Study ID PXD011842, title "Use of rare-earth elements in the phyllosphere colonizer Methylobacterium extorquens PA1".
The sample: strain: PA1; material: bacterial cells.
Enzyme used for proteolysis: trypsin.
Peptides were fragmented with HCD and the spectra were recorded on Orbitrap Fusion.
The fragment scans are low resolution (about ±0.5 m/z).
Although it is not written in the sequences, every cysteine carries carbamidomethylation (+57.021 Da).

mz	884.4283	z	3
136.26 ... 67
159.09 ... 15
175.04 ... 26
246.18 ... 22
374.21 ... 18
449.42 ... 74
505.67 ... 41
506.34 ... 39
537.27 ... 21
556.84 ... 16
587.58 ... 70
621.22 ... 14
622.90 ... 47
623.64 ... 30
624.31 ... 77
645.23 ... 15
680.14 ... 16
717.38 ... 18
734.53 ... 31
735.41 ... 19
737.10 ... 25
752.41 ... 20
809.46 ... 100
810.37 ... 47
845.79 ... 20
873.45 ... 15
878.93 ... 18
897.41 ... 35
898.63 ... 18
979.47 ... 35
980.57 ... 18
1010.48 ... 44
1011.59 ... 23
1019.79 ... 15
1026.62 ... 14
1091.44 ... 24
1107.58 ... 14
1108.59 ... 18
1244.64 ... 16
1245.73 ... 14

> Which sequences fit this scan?
* HAEPDALYLYALDAEGLGQSYQAR: 0.99

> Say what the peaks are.
mz,ion
136.26,Imm-Y
175.04,y1
246.18,y2
374.21,y3
449.42,b8++
505.67,b9++
537.27,y4
587.58,b10++
621.22,b6
622.90,b11++
624.31,y5
737.10,b13++
752.41,y6
809.46,y7
810.37,y7 13C
897.41,b8
979.47,y9
980.57,y9 13C
1010.48,b9
1011.59,b9 13C
1091.44,y10-NH3
1108.59,y10
1244.64,b11
1245.73,b11 13C

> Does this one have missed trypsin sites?
Missed sites: 0.

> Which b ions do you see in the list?
b6, b8, b9, b10, b11 and b13.